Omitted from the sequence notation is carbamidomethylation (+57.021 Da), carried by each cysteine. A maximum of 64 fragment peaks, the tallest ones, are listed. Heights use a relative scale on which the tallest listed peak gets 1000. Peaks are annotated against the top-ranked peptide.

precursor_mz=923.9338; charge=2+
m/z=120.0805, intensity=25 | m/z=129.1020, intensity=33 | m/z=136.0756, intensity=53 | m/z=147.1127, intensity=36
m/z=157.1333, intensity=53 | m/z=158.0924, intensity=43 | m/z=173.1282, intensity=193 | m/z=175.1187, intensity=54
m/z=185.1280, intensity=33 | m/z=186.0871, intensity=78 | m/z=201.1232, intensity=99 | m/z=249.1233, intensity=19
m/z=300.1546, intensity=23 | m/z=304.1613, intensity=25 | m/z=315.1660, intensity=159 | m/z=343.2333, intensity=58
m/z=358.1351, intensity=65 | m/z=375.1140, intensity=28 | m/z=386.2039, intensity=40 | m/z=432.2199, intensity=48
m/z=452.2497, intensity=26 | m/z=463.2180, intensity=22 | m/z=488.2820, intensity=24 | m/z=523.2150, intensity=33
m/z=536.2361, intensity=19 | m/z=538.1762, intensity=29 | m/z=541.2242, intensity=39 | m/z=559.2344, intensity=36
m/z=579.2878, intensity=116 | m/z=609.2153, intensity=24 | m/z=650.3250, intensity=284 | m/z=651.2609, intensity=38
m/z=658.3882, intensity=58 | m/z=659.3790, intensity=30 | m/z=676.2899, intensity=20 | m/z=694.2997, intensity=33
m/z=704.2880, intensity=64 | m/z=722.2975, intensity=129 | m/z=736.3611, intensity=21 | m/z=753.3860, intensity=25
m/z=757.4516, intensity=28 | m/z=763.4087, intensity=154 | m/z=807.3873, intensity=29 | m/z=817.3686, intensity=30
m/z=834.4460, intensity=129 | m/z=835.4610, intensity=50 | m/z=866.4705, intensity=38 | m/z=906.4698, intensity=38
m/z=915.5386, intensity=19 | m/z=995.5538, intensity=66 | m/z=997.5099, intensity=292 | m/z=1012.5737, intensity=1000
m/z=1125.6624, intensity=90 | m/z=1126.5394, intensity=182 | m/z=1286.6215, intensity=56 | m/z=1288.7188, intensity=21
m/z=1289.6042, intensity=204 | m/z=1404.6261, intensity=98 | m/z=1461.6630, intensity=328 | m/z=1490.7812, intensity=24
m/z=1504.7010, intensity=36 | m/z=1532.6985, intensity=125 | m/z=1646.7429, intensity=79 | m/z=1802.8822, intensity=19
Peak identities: y1 +R (175.1187); y2 +E (304.1613); y3 +Q (432.2199); y4 +F (579.2878); y5 +A (650.3250); y6 +I (763.4087); y7 +A (834.4460); y8 +Y (997.5099); y10 +YE (1289.6042); y12 +GD (1461.6630); y13 +A (1532.6985); y14 +N (1646.7429); b2 +SI (201.1232); b3 +N (315.1660); b4 +A (386.2039); y1-NH3 (158.0924); b6-NH3 (541.2242); b7-NH3 (704.2880); a2 (173.1282); internal AI-CO (157.1333); internal AI (185.1280); internal NA (186.0871); internal NAGD (358.1351); immonium F (120.0805); immonium Y (136.0756)
Candidate: SINAGDYEYAIAFQER
Reliability: almost certain, 99%
Elemental formula: C82H119N21O28; Mass error: -0.2 ppm; Observed mass: 1845.853 Da

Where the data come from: Species sampled: Nicotiana benthamiana. Conditions of this sample: material: leaf nuclear fractions and isolated Cajal bodies; extract: fluorescence-activated sorted nuclei and particles, crosslink reversed; method: label-free, Orbitrap Exploris 480, top20 HCD; pooled peak list. Proteins were cut into peptides with trypsin. Multiply charged fragments may be listed at their singly charged m/z, since the data were charge-deconvoluted.